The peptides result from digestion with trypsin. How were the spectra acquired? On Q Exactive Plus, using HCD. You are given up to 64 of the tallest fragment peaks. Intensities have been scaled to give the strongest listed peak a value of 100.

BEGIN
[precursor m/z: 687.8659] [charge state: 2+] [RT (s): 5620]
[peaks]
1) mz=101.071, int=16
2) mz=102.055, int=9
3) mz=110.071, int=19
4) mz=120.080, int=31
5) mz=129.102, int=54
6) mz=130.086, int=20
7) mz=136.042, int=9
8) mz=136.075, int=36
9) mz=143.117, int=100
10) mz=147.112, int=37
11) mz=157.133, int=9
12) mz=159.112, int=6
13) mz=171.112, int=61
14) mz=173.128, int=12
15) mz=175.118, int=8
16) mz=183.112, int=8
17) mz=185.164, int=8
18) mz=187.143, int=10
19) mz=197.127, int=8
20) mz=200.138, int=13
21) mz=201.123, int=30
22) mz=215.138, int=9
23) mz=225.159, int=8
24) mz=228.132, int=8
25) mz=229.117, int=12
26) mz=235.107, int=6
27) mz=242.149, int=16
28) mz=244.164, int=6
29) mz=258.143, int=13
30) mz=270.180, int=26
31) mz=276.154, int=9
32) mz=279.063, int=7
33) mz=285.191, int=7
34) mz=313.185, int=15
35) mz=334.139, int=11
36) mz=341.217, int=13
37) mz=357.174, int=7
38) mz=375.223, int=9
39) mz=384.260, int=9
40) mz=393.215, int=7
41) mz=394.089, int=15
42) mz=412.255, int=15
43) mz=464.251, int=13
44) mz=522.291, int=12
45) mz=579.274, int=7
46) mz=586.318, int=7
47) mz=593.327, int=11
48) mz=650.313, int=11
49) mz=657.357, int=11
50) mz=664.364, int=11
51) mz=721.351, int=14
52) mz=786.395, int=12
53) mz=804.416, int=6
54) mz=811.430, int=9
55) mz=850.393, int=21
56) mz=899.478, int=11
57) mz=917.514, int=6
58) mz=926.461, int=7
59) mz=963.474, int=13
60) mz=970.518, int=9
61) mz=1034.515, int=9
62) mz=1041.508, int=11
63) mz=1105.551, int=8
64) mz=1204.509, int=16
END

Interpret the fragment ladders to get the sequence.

Taking the precursor at m/z 687.8659 with its charge of 2+, we get a neutral mass of 1373.717 Da.

y series, read from the C-terminus, beginning at water plus a proton (19.018):
y1 147.112: +128.094 = K
y3 393.215: +246.103 = a gap, perhaps M(+15.99) + V
y4 464.251: +71.036 = A
y5 579.274: +115.023 = D
y6 650.313: +71.039 = A
y7 721.351: +71.038 = A
y8 850.393: +129.042 = E
y9 963.474: +113.081 = L/I
y10 1034.515: +71.041 = A
y11 1105.551: +71.036 = A
The gap from the last y ion to the whole peptide (MH+) is 269.17, which corresponds to a gap, perhaps L/I + R

b ladder from the N-terminus, baseline proton = 1.007:
b2 171.112: +170.105 = a gap, perhaps A + V, or G + L/I
b3 270.180: +99.068 = V
b4 341.217: +71.037 = A
b5 412.255: +71.038 = A

Reading, N- to C-terminus: <gap 170.105>VAALEAADA<gap 246.103>K (unresolved stretches are given as masses). L stands for leucine or isoleucine, which have the same mass.

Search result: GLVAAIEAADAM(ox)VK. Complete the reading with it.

170.105: GL, 170.106 by calculation
246.103: M(ox)V, 246.104 by calculation
Total: 1373.722 Da calculated, 1373.717 Da from the precursor.

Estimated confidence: very strong, 99%
Fragment ions:
102.055 → E immonium
129.102 → y(1)-18
130.086 → y(1)-17
143.117 → a(2)
147.112 → y(1)
171.112 → b(2)
242.149 → int. VAA
270.180 → b(3)
341.217 → b(4)
384.260 → a(5)
393.215 → y(3)
412.255 → b(5)
464.251 → y(4)
579.274 → y(5)
586.318 → y(6)-64
650.313 → y(6)
657.357 → y(7)-64
721.351 → y(7)
786.395 → y(8)-64
850.393 → y(8)
899.478 → y(9)-64
963.474 → y(9)
970.518 → y(10)-64
1034.515 → y(10)
1105.551 → y(11)